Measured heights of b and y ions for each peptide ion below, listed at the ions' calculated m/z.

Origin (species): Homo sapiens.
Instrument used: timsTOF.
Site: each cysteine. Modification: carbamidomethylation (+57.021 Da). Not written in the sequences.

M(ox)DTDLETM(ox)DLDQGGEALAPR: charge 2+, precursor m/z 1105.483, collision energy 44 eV
343.209 ... 21 (y(3))
592.228 ... 100 (b(5))
770.416 ... 55 (y(8))
1013.501 ... 43 (y(10))
1554.593 ... 56 (b(14))

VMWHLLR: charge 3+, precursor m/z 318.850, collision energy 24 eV
269.677 ... 100 (y(4)++)
288.203 ... 55 (y(2))
401.287 ... 45 (y(3))
538.346 ... 54 (y(4))
724.425 ... 17 (y(5))

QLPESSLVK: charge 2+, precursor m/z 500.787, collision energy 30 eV
242.150 ... 10 (b(2))
246.181 ... 12 (y(2))
359.265 ... 9 (y(3))
446.297 ... 10 (y(4))
468.245 ... 7 (b(4))
533.329 ... 27 (y(5))
555.277 ... 5 (b(5))
662.372 ... 17 (y(6))
755.393 ... 6 (b(7))
759.425 ... 100 (y(7))
872.509 ... 8 (y(8))

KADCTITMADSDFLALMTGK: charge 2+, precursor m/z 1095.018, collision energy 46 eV
305.182 ... 88 (y(3))
315.166 ... 73 (b(3))
436.222 ... 55 (y(4))
576.245 ... 91 (b(5))
620.344 ... 100 (y(6))
689.329 ... 50 (b(6))
880.496 ... 27 (y(8))
992.454 ... 65 (b(9))
1082.555 ... 28 (y(10))
1197.582 ... 45 (y(11))
1309.540 ... 36 (b(12))
1500.707 ... 42 (y(14))

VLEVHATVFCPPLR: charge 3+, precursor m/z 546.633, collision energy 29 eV
385.256 ... 36 (y(3))
482.309 ... 17 (y(4))
599.313 ... 81 (y(10)++)
642.339 ... 36 (y(5))
713.369 ... 100 (y(12)++)
750.414 ... 60 (b(7))
769.911 ... 25 (y(13)++)
789.408 ... 42 (y(6))
849.483 ... 69 (b(8))
996.551 ... 36 (b(9))

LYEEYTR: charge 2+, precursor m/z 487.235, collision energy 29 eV
439.230 ... 77 (y(3))
568.273 ... 98 (y(4))
697.315 ... 100 (y(5))
698.303 ... 43 (b(5))
860.378 ... 75 (y(6))

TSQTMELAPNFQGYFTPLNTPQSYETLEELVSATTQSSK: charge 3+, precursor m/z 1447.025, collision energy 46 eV
550.283 ... 72 (y(5))
651.331 ... 66 (y(6))
722.368 ... 30 (y(7))
791.360 ... 47 (b(7))
809.400 ... 61 (y(8))
862.398 ... 47 (b(8))
908.468 ... 72 (y(9))
1049.513 ... 89 (y(19)++)
1100.037 ... 100 (y(20)++)
1262.127 ... 30 (y(23)++)
1279.638 ... 55 (y(12))
1312.651 ... 40 (y(24)++)
1386.185 ... 72 (y(25)++)
1392.722 ... 44 (y(13))
1496.227 ... 42 (y(27)++)

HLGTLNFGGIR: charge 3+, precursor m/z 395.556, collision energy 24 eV
251.150 ... 71 (b(2))
308.172 ... 79 (b(3))
345.224 ... 64 (y(3))
392.211 ... 51 (b(7)++)
402.246 ... 62 (y(4))
409.219 ... 75 (b(4))
522.303 ... 52 (b(5))
549.314 ... 47 (y(5))
636.346 ... 70 (b(6))
663.357 ... 100 (y(6))

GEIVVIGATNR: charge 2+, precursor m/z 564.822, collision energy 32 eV
300.155 ... 45 (b(3))
390.210 ... 15 (y(3))
399.224 ... 36 (b(4))
461.247 ... 42 (y(4))
498.292 ... 51 (b(5))
518.268 ... 96 (y(5))
611.376 ... 45 (b(6))
631.352 ... 100 (y(6))
730.421 ... 89 (y(7))
739.435 ... 24 (b(8))
829.489 ... 81 (y(8))
840.483 ... 26 (b(9))
942.573 ... 52 (y(9))

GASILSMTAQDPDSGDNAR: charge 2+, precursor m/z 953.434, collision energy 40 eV
360.199 ... 73 (y(3))
475.226 ... 87 (y(4))
960.482 ... 90 (b(10))
1145.482 ... 100 (y(11))
1431.642 ... 56 (b(15))

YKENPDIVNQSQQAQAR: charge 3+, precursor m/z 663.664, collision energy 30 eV
246.156 ... 37 (y(2))
292.166 ... 19 (b(2))
351.188 ... 100 (y(6)++)
374.215 ... 33 (y(3))
394.704 ... 50 (y(7)++)
421.208 ... 25 (b(3))
430.711 ... 79 (b(7)++)
445.252 ... 67 (y(4))
458.733 ... 51 (y(8)++)
480.245 ... 47 (b(8)++)
515.755 ... 28 (y(9)++)
535.251 ... 35 (b(4))
537.267 ... 63 (b(9)++)
565.289 ... 45 (y(10)++)
573.310 ... 90 (y(5))
601.296 ... 54 (b(10)++)
644.812 ... 30 (b(11)++)
701.369 ... 14 (y(6))
708.841 ... 32 (b(12)++)
727.871 ... 34 (y(13)++)
747.331 ... 35 (b(6))
772.871 ... 42 (b(13)++)
788.401 ... 34 (y(7))
808.389 ... 24 (b(14)++)
849.414 ... 39 (y(15)++)
860.415 ... 81 (b(7))
916.460 ... 18 (y(8))
959.483 ... 12 (b(8))
1030.502 ... 23 (y(9))
1073.526 ... 12 (b(9))
1201.585 ... 22 (b(10))
1288.617 ... 14 (b(11))

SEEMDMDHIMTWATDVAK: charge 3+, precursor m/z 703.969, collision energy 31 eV
217.082 ... 16 (b(2))
346.124 ... 78 (b(3))
446.232 ... 17 (y(8)++)
488.163 ... 31 (b(8)++)
533.293 ... 29 (y(5))
568.294 ... 10 (y(10)++)
592.192 ... 15 (b(5))
604.330 ... 16 (y(6))
610.225 ... 36 (b(10)++)
660.749 ... 16 (b(11)++)
694.337 ... 26 (y(12)++)
723.232 ... 25 (b(6))
759.858 ... 52 (y(13)++)
789.307 ... 24 (b(13)++)
790.409 ... 39 (y(7))
817.371 ... 22 (y(14)++)
838.259 ... 20 (b(7))
882.891 ... 100 (y(15)++)
891.457 ... 10 (y(8))
947.413 ... 24 (y(16)++)
975.318 ... 23 (b(8))
1022.498 ... 11 (y(9))
1088.402 ... 16 (b(9))
1135.582 ... 7 (y(10))
1219.443 ... 9 (b(10))
1272.641 ... 8 (y(11))

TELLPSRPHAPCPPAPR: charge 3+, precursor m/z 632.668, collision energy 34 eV
231.098 ... 57 (b(2))
344.182 ... 42 (b(3))
440.262 ... 44 (y(4))
457.266 ... 33 (b(4))
516.285 ... 20 (b(9)++)
537.314 ... 44 (y(5))
671.844 ... 12 (y(12)++)
720.370 ... 100 (y(13)++)
776.912 ... 52 (y(14)++)
777.398 ... 85 (b(14)++)
794.398 ... 18 (y(7))
797.452 ... 60 (b(7))
833.454 ... 46 (y(15)++)
865.435 ... 34 (y(8))
1099.547 ... 41 (y(10))